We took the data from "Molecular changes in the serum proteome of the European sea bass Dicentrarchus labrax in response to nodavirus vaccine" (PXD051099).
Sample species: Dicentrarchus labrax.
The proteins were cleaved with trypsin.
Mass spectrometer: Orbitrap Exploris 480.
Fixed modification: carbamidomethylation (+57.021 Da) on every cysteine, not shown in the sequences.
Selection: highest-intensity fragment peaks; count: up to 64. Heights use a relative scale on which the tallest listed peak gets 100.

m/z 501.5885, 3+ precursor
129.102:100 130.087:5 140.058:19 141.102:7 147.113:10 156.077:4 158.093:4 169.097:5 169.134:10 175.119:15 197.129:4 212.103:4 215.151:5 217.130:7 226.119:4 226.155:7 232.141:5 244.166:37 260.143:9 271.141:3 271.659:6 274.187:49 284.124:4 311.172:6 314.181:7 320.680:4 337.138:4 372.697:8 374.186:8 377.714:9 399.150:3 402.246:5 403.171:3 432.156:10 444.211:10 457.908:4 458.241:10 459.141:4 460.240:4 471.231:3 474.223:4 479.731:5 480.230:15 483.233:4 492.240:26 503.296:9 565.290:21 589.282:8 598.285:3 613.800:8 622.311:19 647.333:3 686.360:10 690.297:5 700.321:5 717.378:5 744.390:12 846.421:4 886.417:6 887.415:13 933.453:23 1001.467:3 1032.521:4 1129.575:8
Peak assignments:
mz,ion
129.102,y1-H2O
130.087,y1-NH3
147.113,y1
226.155,y2-H2O
244.166,y2
260.143,b2
311.172,int(NPV)
374.186,b3
457.908,y12+++
460.240,y4
474.223,int(SEKE)
565.290,y10++
589.282,y5
613.800,y11-NH3++
622.311,y11++
686.360,y12++
717.378,y6
846.421,y7
933.453,y8
1032.521,y9
1129.575,y10
Ranking:
1. MKNPVSEKESEPK (prob. 99%)
Modifications: none
Error: -0.6 ppm
Intensity explained: 47%
Backbone bonds with an ion: 11 of 12
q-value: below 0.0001
Observed mass: 1501.744 Da
Order not shown by the fragments: S10-E11